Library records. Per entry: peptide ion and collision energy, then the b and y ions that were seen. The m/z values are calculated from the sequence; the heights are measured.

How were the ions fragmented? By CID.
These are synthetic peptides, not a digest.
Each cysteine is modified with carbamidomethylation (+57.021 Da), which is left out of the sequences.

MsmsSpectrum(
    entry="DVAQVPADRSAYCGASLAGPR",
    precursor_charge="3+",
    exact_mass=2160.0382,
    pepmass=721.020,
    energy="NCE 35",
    mz=[215.1026, 257.1608, 272.1717, 286.1397, 300.6768, 329.1932, 400.2303, 414.1983, 444.7214, 476.7460, 513.2667, 513.3143, 520.2620, 526.2531, 555.7805, 561.7717, 600.3464, 605.2877, 610.3195, 637.3122, 671.3835, 681.3566, 683.3383, 728.4050, 740.8517, 776.3702, 781.3568, 796.3835, 824.8729, 824.8967, 874.4308, 881.4149, 888.4356, 916.9334, 938.4601, 945.4442, 973.9787, 1023.5129, 1039.5167, 1051.4989, 1110.5538, 1122.5360, 1209.5681, 1273.6172, 1490.6693],
    height=[1.4, 0.1, 1.5, 1.9, 0.3, 15.7, 9.4, 7.5, 3.7, 0.1, 25.5, 25.5, 0.5, 6.8, 2.5, 0.4, 7.2, 0.5, 1.1, 2.7, 3.0, 0.2, 0.7, 7.6, 1.0, 0.8, 9.9, 0.4, 100.0, 100.0, 19.8, 8.2, 5.7, 34.6, 7.1, 5.5, 9.4, 0.2, 0.4, 2.4, 3.5, 0.1, 0.2, 1.0, 0.1],
    assignment=["b2", "y5++", "y2", "b3", "y6++", "y3", "y4", "b4", "y9++", "b9++", "b5", "y5", "b10++", "y10++", "b11++", "y11++", "y6", "y12++", "b6", "b12++", "y7", "b7", "y13++", "y8", "y14++", "y15++", "b15++", "b8", "b16++", "y16++", "y17++", "b17++", "y9", "b18++", "y18++", "b19++", "y19++", "y20++", "b10", "y10", "b11", "y11", "y12", "b12", "b14"]
)

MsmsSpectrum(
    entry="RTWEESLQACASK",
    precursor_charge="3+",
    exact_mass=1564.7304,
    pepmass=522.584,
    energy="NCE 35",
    mz=[147.1128, 233.1099, 234.1448, 258.1561, 268.6285, 287.1426, 305.1819, 332.6578, 351.6639, 389.1998, 395.1799, 432.7158, 444.2354, 451.7220, 465.2126, 497.2371, 515.7513, 536.2497, 551.2698, 573.2780, 631.2852, 654.7981, 664.3083, 666.8037, 702.3206, 705.3219, 710.3197, 777.3923, 789.3526, 864.4244, 902.4366, 993.4670, 1030.4952],
    height=[0.7, 1.1, 12.1, 1.7, 4.6, 1.4, 9.2, 39.3, 6.7, 12.1, 12.9, 16.8, 11.5, 50.0, 39.0, 8.7, 43.0, 64.3, 46.0, 9.3, 11.1, 0.4, 100.0, 29.8, 17.1, 0.7, 44.1, 5.5, 26.8, 4.1, 9.6, 0.5, 1.8],
    assignment=["y1", "y4++", "y2", "b2", "y5++", "b4++", "y3", "y6++", "b5++", "y7++", "b6++", "y8++", "b3", "b7++", "y4", "y9++", "b8++", "y5", "b9++", "b4", "b10++", "y11++", "y6", "b11++", "b5", "y12++", "b12++", "y7", "b6", "y8", "b7", "y9", "b8"]
)

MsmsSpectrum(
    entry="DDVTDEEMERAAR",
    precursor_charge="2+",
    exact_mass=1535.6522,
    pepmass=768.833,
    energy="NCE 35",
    mz=[231.0612, 246.1561, 317.1932, 330.1296, 367.1923, 431.7136, 473.2943, 496.2349, 546.2042, 553.7484, 602.3369, 604.2722, 610.7404, 646.2590, 653.8065, 675.2468, 681.7775, 711.3199, 733.3774, 804.2894, 862.4200, 935.3299, 991.4626, 1064.3724, 1106.4895, 1207.5372, 1220.4736, 1291.5107, 1306.6056, 1362.5479],
    height=[0.8, 1.1, 6.0, 1.6, 5.6, 8.8, 7.7, 49.3, 1.4, 3.6, 1.7, 8.8, 1.9, 2.1, 100.0, 2.3, 1.0, 76.8, 8.0, 1.3, 1.6, 1.7, 1.0, 1.9, 1.3, 0.6, 3.0, 0.7, 0.1, 8.1],
    assignment=["b2", "y2", "y3", "b3", "y6++", "y7++", "y4", "y8++", "b5", "y9++", "y5", "y10++", "b10++", "b11++", "y11++", "b6", "b12++", "y12++", "y6", "b7", "y7", "b8", "y8", "b9", "y9", "y10", "b10", "b11", "y11", "b12"]
)

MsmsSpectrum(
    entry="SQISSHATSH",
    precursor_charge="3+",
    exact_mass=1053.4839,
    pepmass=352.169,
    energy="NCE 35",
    mz=[156.0768, 208.1004, 216.0979, 243.1088, 276.6299, 320.1459, 320.6561, 329.1819, 344.1565, 356.1747, 363.6619, 415.1936, 416.2140, 420.2039, 450.2145, 484.2332, 503.2460, 552.2525, 639.2845, 640.3049, 711.3420, 726.3165, 839.4006, 899.4218],
    height=[23.1, 0.2, 27.8, 2.0, 3.0, 5.5, 5.5, 7.9, 6.1, 1.0, 22.9, 3.4, 2.7, 100.0, 21.2, 1.7, 0.8, 1.1, 0.8, 0.2, 0.2, 0.6, 0.1, 0.1],
    assignment=["y1", "y4++", "b2", "y2", "y5++", "y6++", "b6++", "b3", "y3", "b7++", "y7++", "y4", "b4", "y8++", "b9++", "y9++", "b5", "y5", "y6", "b6", "b7", "y7", "y8", "b9"]
)

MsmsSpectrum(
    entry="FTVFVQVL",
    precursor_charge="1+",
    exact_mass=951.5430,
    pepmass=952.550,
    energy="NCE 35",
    mz=[348.1918, 359.2289, 458.2973, 495.2602, 594.3286, 605.3657, 704.4341, 722.3872, 805.4818, 821.4556],
    height=[1.8, 2.4, 4.0, 3.5, 15.3, 6.4, 33.4, 27.1, 1.4, 100.0],
    assignment=["b3", "y3", "y4", "b4", "b5", "y5", "y6", "b6", "y7", "b7"]
)

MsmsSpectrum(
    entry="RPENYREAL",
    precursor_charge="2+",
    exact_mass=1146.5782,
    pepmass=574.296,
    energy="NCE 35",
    mz=[203.1390, 254.1611, 326.1767, 383.1981, 383.2037, 408.7092, 447.7194, 473.2305, 488.2827, 496.2458, 497.2467, 508.7491, 651.3461, 660.3100, 765.3890, 816.4111, 894.4316, 945.4537, 991.4843],
    height=[7.0, 48.6, 5.8, 26.9, 26.9, 32.4, 8.9, 50.1, 22.4, 41.4, 43.3, 100.0, 14.8, 12.5, 61.5, 0.9, 40.1, 0.8, 75.1],
    assignment=["y2", "b2", "y5++", "y6++", "b3", "b6++", "y7++", "b7++", "y4", "y8++", "b4", "b8++", "y5", "b5", "y6", "b6", "y7", "b7", "y8"]
)

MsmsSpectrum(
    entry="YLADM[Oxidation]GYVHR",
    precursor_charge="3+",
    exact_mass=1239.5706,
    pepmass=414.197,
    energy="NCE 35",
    mz=[156.5926, 175.1190, 206.1268, 277.1547, 287.6584, 312.1779, 316.1692, 348.1918, 389.6869, 411.2463, 447.2003, 463.2187, 482.7189, 533.7368, 539.2609, 574.3096, 610.2542, 631.3311, 667.2756, 778.3665, 830.3389, 893.3934, 929.4073],
    height=[0.2, 2.1, 0.2, 21.6, 0.6, 2.3, 1.0, 1.5, 11.4, 0.1, 7.2, 1.2, 100.0, 0.5, 11.4, 0.5, 0.3, 1.4, 1.6, 0.2, 0.4, 0.1, 0.1],
    assignment=["y2++", "y1", "y3++", "b2", "y4++", "y2", "y5++", "b3", "y6++", "y3", "y7++", "b4", "y8++", "b9++", "y9++", "y4", "b5", "y5", "b6", "y6", "b7", "y7", "b8"]
)

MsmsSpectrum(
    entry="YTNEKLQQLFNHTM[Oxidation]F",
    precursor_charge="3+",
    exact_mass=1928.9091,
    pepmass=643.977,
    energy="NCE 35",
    mz=[265.1183, 276.1178, 313.1216, 333.1392, 375.1951, 379.1612, 406.6734, 414.1693, 439.2243, 463.2155, 503.2536, 508.2038, 527.2448, 551.2283, 559.7957, 591.2740, 633.3299, 636.2988, 665.2712, 711.8635, 749.3828, 758.8808, 776.3848, 809.4046, 812.3396, 833.4063, 877.4414, 882.9223, 883.9302, 925.4236, 1005.5000, 1053.4822, 1118.5841, 1181.5408, 1294.6249],
    height=[8.9, 0.2, 5.9, 0.9, 1.2, 1.6, 2.6, 2.7, 7.4, 3.7, 9.4, 5.2, 5.5, 15.8, 18.1, 5.7, 5.2, 5.7, 10.9, 8.3, 4.4, 5.7, 11.2, 11.1, 29.2, 100.0, 6.6, 42.1, 46.4, 10.8, 4.2, 3.7, 1.8, 0.3, 0.1],
    assignment=["b2", "y4++", "y2", "y5++", "b6++", "b3", "y6++", "y3", "b7++", "y7++", "b8++", "b4", "y8++", "y4", "b9++", "y9++", "b10++", "b5", "y5", "y11++", "b6", "b12++", "y12++", "b13++", "y6", "y13++", "b7", "b14++", "y14++", "y7", "b8", "y8", "b9", "y9", "y10"]
)

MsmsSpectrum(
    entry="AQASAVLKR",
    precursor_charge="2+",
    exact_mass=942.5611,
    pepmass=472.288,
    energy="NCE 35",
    mz=[175.1190, 200.1030, 258.1868, 271.1401, 293.7054, 303.2139, 337.2214, 358.1721, 372.7400, 385.2320, 416.2980, 429.2092, 436.7693, 515.3664, 528.2776, 586.4035, 641.3617, 673.4355, 744.4727, 769.4567, 872.5312],
    height=[12.4, 41.2, 1.1, 16.7, 1.5, 10.2, 2.6, 5.1, 48.4, 1.7, 17.1, 14.1, 16.5, 20.6, 4.7, 16.9, 3.9, 47.6, 100.0, 3.3, 0.1],
    assignment=["y1", "b2", "y4++", "b3", "y5++", "y2", "y6++", "b4", "y7++", "b8++", "y3", "b5", "y8++", "y4", "b6", "y5", "b7", "y6", "y7", "b8", "y8"]
)

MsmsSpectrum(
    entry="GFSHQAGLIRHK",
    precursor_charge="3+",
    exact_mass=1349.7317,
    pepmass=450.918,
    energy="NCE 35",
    mz=[142.5895, 147.1128, 205.0972, 215.0977, 220.6400, 277.1821, 279.1270, 284.1717, 292.1292, 333.7241, 343.1562, 362.2348, 397.7534, 399.6983, 429.1881, 461.7827, 530.3121, 534.2909, 553.3569, 557.2466, 573.8282, 602.8203, 628.2838, 647.3624, 666.4410, 685.3052, 723.4624, 794.4995, 798.3893, 911.4734, 922.5581, 1067.5745],
    height=[0.2, 4.7, 10.2, 2.4, 1.2, 1.4, 1.6, 6.0, 8.0, 4.3, 2.0, 6.1, 10.2, 5.0, 26.5, 10.1, 21.5, 39.6, 16.3, 14.2, 100.0, 73.3, 6.4, 3.4, 4.4, 2.4, 2.5, 1.5, 4.1, 1.0, 1.1, 1.7],
    assignment=["y2++", "y1", "b2", "b4++", "y3++", "y4++", "b5++", "y2", "b3", "y5++", "b7++", "y6++", "y7++", "b8++", "b4", "y8++", "y9++", "b10++", "y4", "b5", "y10++", "b11++", "b6", "y11++", "y5", "b7", "y6", "y7", "b8", "b9", "y8", "b10"]
)